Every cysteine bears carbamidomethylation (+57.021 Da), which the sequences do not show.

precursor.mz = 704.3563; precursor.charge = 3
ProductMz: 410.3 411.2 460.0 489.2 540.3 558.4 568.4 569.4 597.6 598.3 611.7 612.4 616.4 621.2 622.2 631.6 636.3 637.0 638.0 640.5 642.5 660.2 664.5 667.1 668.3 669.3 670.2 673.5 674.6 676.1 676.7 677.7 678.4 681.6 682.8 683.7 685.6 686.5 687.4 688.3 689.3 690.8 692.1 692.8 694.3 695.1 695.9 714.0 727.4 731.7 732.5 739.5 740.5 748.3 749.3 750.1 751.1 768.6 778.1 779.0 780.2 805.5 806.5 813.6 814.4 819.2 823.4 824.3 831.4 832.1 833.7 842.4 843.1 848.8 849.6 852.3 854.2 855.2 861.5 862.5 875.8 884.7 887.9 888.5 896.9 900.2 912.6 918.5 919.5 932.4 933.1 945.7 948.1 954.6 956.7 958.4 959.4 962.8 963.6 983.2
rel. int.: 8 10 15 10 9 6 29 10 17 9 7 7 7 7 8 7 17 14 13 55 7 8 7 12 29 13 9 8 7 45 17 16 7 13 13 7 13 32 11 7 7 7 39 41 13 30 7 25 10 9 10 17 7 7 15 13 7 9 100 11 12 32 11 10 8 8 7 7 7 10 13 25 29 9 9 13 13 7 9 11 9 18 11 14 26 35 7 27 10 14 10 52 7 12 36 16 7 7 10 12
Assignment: QALDEGAFGSPWIVAHIN(+0.98)GK
Conf.: 0.95
Modified residues: deamidation on N18
Formula: C96H143N25O29
Calculated monoisotopic mass: 2110.0484 Da
Precursor error: -0.6 ppm
Explained intensity: 28%
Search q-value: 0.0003
Precursor neutral mass: 2110.047 Da
Residues whose order the peaks leave open: Q1-A2, G6-A7, F8-S10, P11-I13, V14-I17, G19-K20
Peak annotations:
778.1	y15 2+
640.5	y6 or y12 2+
945.7	b18-H2O 2+
956.7	y18 2+
900.2	y17 2+
568.4	y10 2+
896.9	b17 2+
842.4	y16 2+
714.0	y13 2+
739.5	y7
954.6	b18 2+
983.2	b19 2+ or y19-H2O 2+
740.5	y7 isotope

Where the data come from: Taxon: Magallana gigas. Conditions of this sample: material: gill mitochondria; extract: phosphoprotein-enriched mitochondrial proteins. The peptides come from proteins digested with trypsin. Expect fragment mass errors of up to 0.5 m/z.